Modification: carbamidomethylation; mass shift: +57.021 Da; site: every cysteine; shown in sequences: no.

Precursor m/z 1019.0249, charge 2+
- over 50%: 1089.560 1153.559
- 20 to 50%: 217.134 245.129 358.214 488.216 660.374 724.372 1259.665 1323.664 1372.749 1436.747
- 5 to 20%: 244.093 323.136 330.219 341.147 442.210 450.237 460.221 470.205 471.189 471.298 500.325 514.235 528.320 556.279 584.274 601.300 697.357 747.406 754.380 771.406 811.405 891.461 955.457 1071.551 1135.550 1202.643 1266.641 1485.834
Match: ENPFILGLPTGSSPIGM(+15.99)YK [almost certain]
Modified residues: oxidation on M17; Calculated monoisotopic mass: 2036.0289 Da; Intensity explained: 95%; Residues whose order the peaks leave open: E1-N2, P9-T10, G11-S12, P14-I15, G16-K19
Annotated peaks: 217.134 (int PF-CO) | 244.093 (b2+) | 245.129 (int PF) | 323.136 (b3-H2O+) | 341.147 (b3+) | 358.214 (int PFI) | 450.237 (y4-CH4SO+) | 460.221 (a4+) | 470.205 (b4-H2O+) | 471.189 (b4-NH3+) | 471.298 (int PFIL) | 488.216 (b4+) | 514.235 (y4+) | 528.320 (int PFILG) | 584.274 (b5-NH3+) | 601.300 (b5+) | 660.374 (y6-CH4SO+) | 697.357 (b6-NH3+) | 724.372 (y6+) | 747.406 (y7-CH4SO+) | 754.380 (b7-NH3+) | 771.406 (b7+) | 811.405 (y7+) | 891.461 (y9-CH4SO+) | 955.457 (y9+) | 1089.560 (y11-CH4SO+) | 1135.550 (y11-H2O+) | 1153.559 (y11+) | 1202.643 (y12-CH4SO+) | 1259.665 (y13-CH4SO+) | 1266.641 (y12+) | 1323.664 (y13+) | 1372.749 (y14-CH4SO+) | 1436.747 (y14+) | 1485.834 (y15-CH4SO+)

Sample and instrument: The sample was sourced from Borreliella burgdorferi. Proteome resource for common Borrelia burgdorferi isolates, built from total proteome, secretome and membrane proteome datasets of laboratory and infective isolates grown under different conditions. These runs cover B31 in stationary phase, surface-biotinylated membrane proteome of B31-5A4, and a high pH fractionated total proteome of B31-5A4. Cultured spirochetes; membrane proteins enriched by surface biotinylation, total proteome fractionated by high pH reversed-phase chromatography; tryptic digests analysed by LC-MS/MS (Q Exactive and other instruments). Conditions of this sample: run type: fraction series; strain: B31-5A4; extract: total proteome, high pH reversed-phase fractionation; fraction: fraction 13.